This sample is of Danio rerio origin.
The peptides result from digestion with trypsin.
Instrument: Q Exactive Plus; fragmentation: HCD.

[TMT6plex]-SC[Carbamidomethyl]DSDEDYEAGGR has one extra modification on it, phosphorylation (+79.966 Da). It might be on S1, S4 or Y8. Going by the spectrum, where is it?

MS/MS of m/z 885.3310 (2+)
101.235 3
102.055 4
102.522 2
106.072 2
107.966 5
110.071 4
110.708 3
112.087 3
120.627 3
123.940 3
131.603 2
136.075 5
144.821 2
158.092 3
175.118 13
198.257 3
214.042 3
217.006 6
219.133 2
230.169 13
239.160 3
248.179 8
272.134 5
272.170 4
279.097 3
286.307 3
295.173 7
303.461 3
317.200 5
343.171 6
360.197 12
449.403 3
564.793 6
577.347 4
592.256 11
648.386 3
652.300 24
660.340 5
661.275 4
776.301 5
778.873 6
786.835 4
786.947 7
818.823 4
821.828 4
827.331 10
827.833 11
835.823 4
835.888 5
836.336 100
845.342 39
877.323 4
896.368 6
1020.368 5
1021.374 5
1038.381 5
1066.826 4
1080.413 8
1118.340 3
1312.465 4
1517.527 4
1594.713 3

On the basis of b(1) at 317.200 and b(3) at 592.256, the site that fits is S4, not S1. S4, not Y8, is consistent with y(6) at 652.300, y(8) at 896.368 and b(7) at 1118.340. The position is S4, as in [TMT6plex]-SC[Carbamidomethyl]DS[Phospho]DEDYEAGGR.

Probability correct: 99%
Peak labels:
175.118: y(1)
360.197: y(4)
652.300: y(6)
896.368: y(8)
317.200: b(1)
592.256: b(3)
1118.340: b(7)
158.092: y(1)-NH3
272.134: y(3)-NH3
343.171: y(4)-NH3
1080.413: y(10)-H3PO4
661.275: b(4)-H3PO4
776.301: b(5)-H3PO4
1020.368: b(7)-H3PO4
1312.465: b(9)-H3PO4
836.336: prec-H3PO4++
279.097: DY internal
102.055: Imm-E
112.087: Imm-R-NH3
136.075: Imm-Y
230.169: whole tag
1021.374: b(7)-H3PO4 isotope